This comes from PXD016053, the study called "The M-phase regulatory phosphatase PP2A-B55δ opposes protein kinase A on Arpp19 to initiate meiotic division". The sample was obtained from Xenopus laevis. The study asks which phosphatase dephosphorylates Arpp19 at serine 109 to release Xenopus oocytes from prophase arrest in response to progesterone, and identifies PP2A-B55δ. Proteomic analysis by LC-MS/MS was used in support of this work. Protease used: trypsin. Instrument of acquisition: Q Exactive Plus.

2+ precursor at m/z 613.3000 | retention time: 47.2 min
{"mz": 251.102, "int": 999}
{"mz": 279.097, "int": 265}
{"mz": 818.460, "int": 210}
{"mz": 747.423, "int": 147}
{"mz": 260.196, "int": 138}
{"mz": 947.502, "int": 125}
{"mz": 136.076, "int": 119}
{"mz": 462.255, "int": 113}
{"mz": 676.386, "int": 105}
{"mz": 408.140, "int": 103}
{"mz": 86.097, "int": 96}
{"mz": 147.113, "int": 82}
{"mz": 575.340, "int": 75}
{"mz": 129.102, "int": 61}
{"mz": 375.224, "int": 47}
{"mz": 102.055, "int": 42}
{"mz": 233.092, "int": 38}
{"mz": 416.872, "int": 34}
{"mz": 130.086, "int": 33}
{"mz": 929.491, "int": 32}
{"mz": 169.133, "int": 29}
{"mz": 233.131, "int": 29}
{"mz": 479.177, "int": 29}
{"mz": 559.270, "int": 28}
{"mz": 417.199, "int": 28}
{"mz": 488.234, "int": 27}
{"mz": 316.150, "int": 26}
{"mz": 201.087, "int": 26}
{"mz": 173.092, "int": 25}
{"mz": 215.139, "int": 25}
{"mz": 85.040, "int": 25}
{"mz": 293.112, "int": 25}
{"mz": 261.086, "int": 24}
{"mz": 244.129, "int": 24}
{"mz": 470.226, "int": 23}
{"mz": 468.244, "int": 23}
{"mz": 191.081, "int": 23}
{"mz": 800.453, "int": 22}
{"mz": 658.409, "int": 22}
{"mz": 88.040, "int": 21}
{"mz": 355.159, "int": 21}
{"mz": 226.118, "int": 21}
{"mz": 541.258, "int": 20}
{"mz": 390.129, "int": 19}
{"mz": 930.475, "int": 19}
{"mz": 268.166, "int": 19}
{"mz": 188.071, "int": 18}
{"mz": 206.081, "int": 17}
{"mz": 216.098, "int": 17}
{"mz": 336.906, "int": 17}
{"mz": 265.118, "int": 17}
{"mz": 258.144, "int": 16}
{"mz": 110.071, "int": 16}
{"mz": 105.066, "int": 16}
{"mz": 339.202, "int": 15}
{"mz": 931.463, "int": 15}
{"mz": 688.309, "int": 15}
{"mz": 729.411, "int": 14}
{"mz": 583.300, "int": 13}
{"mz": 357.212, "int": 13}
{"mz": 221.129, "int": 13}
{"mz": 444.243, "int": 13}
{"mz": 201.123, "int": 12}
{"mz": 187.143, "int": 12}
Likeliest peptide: DYEAATLSDIK
Confidence: very high, 99%
Also possible: none
Calculated monoisotopic mass: 1224.5874 Da
Bonds covered: 9 of 10
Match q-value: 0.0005
Observed mass: 1224.585 Da
Order taken from the database: D1-Y2
Annotation:
147.113 → y1
260.196 → y2
375.224 → y3
462.255 → y4
575.340 → y5
676.386 → y6
747.423 → y7
818.460 → y8
947.502 → y9
279.097 → b2
408.140 → b3
479.177 → b4
129.102 → y1-H2O
130.086 → y1-NH3
357.212 → y3-H2O
444.243 → y4-H2O
729.411 → y7-H2O
800.453 → y8-H2O
929.491 → y9-H2O
930.475 → y9-NH3
261.086 → b2-H2O
390.129 → b3-H2O
88.040 → a1
251.102 → a2
173.092 → AT internal
187.143 → TL-CO internal
201.087 → EA internal
201.123 → LS internal
215.139 → TL internal
226.118 → AAT-H2O internal
244.129 → AAT internal
265.118 → YE-CO internal
293.112 → YE internal
316.150 → LSD internal
417.199 → TLSD internal
86.097 → imm L/I
102.055 → imm E
136.076 → imm Y